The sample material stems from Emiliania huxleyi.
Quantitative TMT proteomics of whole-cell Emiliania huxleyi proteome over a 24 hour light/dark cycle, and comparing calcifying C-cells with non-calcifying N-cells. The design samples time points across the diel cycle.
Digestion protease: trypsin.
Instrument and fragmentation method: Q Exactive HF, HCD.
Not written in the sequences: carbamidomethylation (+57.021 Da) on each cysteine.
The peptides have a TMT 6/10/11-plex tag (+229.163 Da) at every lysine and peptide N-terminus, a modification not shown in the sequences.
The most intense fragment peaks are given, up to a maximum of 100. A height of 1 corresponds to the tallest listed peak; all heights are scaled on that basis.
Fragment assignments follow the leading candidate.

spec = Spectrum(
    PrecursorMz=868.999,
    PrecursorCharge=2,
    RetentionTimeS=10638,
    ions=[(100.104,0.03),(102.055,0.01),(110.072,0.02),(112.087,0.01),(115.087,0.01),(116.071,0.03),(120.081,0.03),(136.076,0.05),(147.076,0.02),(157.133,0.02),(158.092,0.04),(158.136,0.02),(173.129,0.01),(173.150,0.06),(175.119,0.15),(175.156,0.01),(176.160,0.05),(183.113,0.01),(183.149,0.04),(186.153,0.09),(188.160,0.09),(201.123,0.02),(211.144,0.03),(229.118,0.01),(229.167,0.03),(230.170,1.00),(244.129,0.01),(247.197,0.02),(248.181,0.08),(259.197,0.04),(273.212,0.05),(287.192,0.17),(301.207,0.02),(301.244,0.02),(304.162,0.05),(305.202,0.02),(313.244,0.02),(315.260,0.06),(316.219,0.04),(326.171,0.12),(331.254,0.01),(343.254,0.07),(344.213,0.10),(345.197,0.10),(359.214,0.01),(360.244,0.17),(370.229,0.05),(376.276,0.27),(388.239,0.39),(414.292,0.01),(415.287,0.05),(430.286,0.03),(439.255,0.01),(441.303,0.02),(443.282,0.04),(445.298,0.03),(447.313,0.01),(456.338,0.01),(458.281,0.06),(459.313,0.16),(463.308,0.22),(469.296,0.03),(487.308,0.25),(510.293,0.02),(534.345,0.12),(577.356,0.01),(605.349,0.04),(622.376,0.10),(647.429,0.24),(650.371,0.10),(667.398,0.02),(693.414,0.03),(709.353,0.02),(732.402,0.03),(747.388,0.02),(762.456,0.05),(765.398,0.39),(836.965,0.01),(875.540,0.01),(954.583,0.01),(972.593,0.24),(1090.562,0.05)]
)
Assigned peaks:
| m/z | ion |
|---|---|
| 230.170 | tag ion |
| 388.239 | b2 |
| 765.398 | b5 |
| 376.276 | y1 |
| 487.308 | b3 |
| 972.593 | y7 |
| 647.429 | y4 |
| 463.308 | y2 |
| 360.244 | a2 |
| 287.192 | b1 |
| 459.313 | a3 |
| 326.171 | internal DPL |
| 534.345 | y3 |
| 650.371 | b4 |
| 622.376 | a4 |
| 136.076 | imm Y |
| 1090.562 | b8 |
| 762.456 | y5 |
| 370.229 | b2-H2O |
| 183.149 | internal PL-CO |
| 259.197 | a1 |
| 469.296 | b3-H2O |
| 445.298 | y2-H2O |
| 211.144 | internal PL |
| 201.123 | internal TV |
| 510.293 | internal PLDLA |
| 747.388 | b5-H2O |
| 183.113 | internal TV-H2O |
| 229.118 | internal LD |
| 954.583 | y7-H2O |
| 875.540 | y6 |
| 439.255 | internal PLDL |
| 173.129 | internal TV-CO |
Likeliest peptide: GTVYDPLDLASK (confident)
Chemical formula: C73[13C]8H131N15[15N]2O24
Calculated mass: 1735.9762 Da
Matched intensity: 71%
Cleavages seen: 11 of 11
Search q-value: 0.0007
Precursor neutral mass: 1735.983 Da
Residues the ladder does not order: none